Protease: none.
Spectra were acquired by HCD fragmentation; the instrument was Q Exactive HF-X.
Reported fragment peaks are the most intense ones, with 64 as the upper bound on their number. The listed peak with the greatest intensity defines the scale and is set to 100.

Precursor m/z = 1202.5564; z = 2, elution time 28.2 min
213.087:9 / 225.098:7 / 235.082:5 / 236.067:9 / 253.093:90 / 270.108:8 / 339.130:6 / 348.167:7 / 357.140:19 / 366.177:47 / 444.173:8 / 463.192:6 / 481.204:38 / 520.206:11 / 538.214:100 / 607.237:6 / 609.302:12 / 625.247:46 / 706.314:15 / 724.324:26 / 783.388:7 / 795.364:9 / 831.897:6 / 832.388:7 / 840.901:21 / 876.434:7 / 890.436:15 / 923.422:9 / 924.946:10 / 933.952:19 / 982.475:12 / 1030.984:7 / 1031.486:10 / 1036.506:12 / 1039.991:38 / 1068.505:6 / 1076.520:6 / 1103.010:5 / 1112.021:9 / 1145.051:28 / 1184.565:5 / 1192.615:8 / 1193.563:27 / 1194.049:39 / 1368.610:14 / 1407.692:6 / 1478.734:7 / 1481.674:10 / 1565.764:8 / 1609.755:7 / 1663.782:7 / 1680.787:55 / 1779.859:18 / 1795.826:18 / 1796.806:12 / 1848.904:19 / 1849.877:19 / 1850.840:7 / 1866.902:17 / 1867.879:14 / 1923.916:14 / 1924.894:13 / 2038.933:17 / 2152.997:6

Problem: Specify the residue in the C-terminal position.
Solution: That is tyrosine (Y).

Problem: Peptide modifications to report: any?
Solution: No modifications to list.

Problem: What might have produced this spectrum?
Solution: DHIDKDAQIRSQASDVSPDGSY (prob. 99%)

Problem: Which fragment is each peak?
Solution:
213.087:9 PD internal / 225.098:7 a2 / 235.082:5 b2-H2O / 236.067:9 ? / 253.093:90 b2 / 270.108:8 PDG internal / 339.130:6 ? / 348.167:7 b3-H2O / 357.140:19 SPDG internal / 366.177:47 b3 / 444.173:8 ? / 463.192:6 b4-H2O / 481.204:38 b4 / 520.206:11 y5-H2O / 538.214:100 y5 / 607.237:6 y6-H2O / 609.302:12 b5 / 625.247:46 y6 / 706.314:15 b6-H2O / 724.324:26 b6 / 783.388:7 b14²⁺ / 795.364:9 b7 / 831.897:6 b15-H2O²⁺ / 832.388:7 b15-NH3²⁺ / 840.901:21 b15²⁺ / 876.434:7 ? / 890.436:15 b16²⁺ / 923.422:9 b8 / 924.946:10 b17-H2O²⁺ / 933.952:19 b17²⁺ / 982.475:12 b18²⁺ / 1030.984:7 b19-H2O²⁺ / 1031.486:10 b19-NH3²⁺ / 1036.506:12 b9 / 1039.991:38 b19²⁺ / 1068.505:6 b20²⁺ / 1076.520:6 y20²⁺ / 1103.010:5 b21-H2O²⁺ / 1112.021:9 b21²⁺ / 1145.051:28 y21²⁺ / 1184.565:5 ? / 1192.615:8 b10 / 1193.563:27 precursor-H2O²⁺ / 1194.049:39 precursor-NH3²⁺ / 1368.610:14 y13 / 1407.692:6 b12 / 1478.734:7 b13 / 1481.674:10 y14 / 1565.764:8 b14 / 1609.755:7 y15 / 1663.782:7 b15-NH3 / 1680.787:55 b15 / 1779.859:18 b16 / 1795.826:18 y17 / 1796.806:12 ? / 1848.904:19 b17-H2O / 1849.877:19 b17-NH3 / 1850.840:7 ? / 1866.902:17 b17 / 1867.879:14 ? / 1923.916:14 y18 / 1924.894:13 ? / 2038.933:17 y19 / 2152.997:6 ?

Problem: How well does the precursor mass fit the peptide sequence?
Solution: The calculated m/z comes out at 1202.5542, for an error of +1.8 ppm.

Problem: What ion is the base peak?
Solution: m/z: 538.214 | Ion: y5 | Description: the last 5 residues (PDGSY), charge 1+

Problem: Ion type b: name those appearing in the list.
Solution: b2, b3, b4, b5, b6, b7, b8, b9, b10, b12, b13, b14, b15, b16, b17, b18, b19, b20 and b21.

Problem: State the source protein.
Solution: Uncharacterized protein (HERILL_LOCUS5467, A0A7R8ULW8), residues 17 to 38.